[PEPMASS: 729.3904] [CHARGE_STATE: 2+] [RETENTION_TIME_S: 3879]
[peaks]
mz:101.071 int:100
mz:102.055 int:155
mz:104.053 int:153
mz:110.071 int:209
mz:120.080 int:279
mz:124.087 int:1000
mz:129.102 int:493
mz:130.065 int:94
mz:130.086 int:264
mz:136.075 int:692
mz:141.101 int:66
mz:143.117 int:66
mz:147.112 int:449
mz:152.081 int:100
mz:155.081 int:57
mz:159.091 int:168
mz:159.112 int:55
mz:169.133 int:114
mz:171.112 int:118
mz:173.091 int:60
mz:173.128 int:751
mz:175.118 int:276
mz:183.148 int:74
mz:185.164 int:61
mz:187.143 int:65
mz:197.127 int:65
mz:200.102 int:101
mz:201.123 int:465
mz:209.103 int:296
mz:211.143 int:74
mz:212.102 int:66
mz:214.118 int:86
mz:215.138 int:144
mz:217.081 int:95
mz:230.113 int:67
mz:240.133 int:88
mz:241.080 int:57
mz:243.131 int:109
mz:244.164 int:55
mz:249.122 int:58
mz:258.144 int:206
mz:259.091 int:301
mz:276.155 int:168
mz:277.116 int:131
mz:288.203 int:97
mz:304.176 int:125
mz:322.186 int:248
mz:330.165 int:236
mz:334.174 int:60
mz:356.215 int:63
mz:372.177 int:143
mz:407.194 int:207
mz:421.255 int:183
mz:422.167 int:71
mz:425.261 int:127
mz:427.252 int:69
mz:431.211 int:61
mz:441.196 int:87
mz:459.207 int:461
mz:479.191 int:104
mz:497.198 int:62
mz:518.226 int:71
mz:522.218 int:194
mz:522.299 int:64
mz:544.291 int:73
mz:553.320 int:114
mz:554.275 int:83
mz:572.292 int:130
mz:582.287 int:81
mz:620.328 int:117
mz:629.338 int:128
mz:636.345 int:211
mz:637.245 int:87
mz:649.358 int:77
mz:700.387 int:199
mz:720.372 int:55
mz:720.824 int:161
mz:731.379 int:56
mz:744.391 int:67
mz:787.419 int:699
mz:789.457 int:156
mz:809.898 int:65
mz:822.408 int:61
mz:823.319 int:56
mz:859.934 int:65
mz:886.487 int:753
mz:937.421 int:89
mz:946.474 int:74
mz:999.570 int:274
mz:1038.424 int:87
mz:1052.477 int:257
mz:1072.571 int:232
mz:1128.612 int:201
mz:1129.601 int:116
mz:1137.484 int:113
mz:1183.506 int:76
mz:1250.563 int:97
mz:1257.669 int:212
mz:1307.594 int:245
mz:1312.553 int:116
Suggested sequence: SIEEIVSFQHLR (prob. 99%)
Mods: none
Calculated mass: 1456.7674 Da
Error: -0.8 ppm
Bonds covered: 10 of 11
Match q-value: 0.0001
From protein: Volume-regulated anion channel subunit LRRC8C (LRRC8C, Q8TDW0)
Neutral mass: 1456.766 Da
Peak labels: imm. Q 101.071, imm. E 102.055, imm. H 110.071, imm. F 120.080, a2 173.128, y1 175.118, b2 201.123, y2 288.203, b3 330.165, internal VSF 334.174, internal IEE 372.177, y3 425.261, a4 431.211, b4-H2O 441.196, b4 459.207, y4 553.320, b5-H2O 554.275, b5 572.292, y10-H2O^2+ 620.328, y5 700.387, y6 787.419, y7 886.487, y8 999.570, y9 1128.612

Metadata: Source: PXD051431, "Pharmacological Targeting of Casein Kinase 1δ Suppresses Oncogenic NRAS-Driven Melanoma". The sample was taken from Homo sapiens. The study asks how oncogenic NRAS Q61 mutants are stabilised in melanoma and identifies CK1δ and the deubiquitinase USP46 as regulators. Tandem affinity purification coupled to mass spectrometry was used to find interactors of FLAG-S-tagged NRAS Q61R and USP46, compared with an empty vector control, in melanoma cells. Experimental condition: material: cells; treatment: bait: FLAG-S-USP46; extract: tandem affinity purification (anti-FLAG then S-protein). Protease for the digest: trypsin. Tandem mass spectra were obtained on Q Exactive by means of HCD fragmentation.